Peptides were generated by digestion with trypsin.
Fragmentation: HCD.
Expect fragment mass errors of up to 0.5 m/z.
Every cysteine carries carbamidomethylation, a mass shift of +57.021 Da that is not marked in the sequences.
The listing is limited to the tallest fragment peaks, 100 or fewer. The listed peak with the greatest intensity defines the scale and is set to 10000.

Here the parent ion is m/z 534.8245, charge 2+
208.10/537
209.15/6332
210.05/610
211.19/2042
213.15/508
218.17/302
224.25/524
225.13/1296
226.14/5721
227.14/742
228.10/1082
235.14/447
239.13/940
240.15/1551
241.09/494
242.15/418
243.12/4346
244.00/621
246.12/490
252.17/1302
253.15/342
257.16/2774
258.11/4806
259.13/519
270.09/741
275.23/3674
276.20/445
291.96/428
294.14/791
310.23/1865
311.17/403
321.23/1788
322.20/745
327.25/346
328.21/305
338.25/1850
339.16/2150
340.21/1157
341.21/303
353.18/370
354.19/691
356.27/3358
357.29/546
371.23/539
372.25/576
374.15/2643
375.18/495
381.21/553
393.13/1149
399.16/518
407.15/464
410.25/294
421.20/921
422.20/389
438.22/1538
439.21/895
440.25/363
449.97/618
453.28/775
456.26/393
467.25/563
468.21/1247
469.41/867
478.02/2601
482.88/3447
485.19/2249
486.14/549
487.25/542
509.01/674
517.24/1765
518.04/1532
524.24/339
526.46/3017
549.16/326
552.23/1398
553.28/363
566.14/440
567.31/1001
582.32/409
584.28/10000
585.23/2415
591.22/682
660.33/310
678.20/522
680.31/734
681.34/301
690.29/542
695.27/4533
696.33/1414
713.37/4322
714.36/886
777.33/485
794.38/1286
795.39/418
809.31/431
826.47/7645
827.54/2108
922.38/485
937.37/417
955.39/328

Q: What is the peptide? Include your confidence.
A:
1. NKLEPLVQK (99%)

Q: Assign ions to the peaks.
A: 225.13 b2-H2O | 226.14 b2-NH3 | 243.12 b2 | 257.16 y2-H2O | 258.11 y2-NH3 | 275.23 y2 | 338.25 b3-H2O | 339.16 b3-NH3 | 356.27 b3 | 357.29 b3 isotope | 374.15 y3 | 375.18 y3 isotope | 467.25 b4-H2O | 468.21 b4-NH3 | 478.02 y8 2+ | 485.19 b4 | 486.14 b4 isotope | 567.31 y5-NH3 | 582.32 b5 | 584.28 y5 | 585.23 y5 isotope | 695.27 b6 | 713.37 y6 | 714.36 y6 isotope | 794.38 b7 | 795.39 b7 isotope | 826.47 y7 | 827.54 y7 isotope

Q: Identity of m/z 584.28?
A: Peak at m/z 584.28, assigned y5: the last 5 residues (PLVQK), charge 1+.

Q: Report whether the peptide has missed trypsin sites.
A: The chain stayed uncut after K2, which makes 1.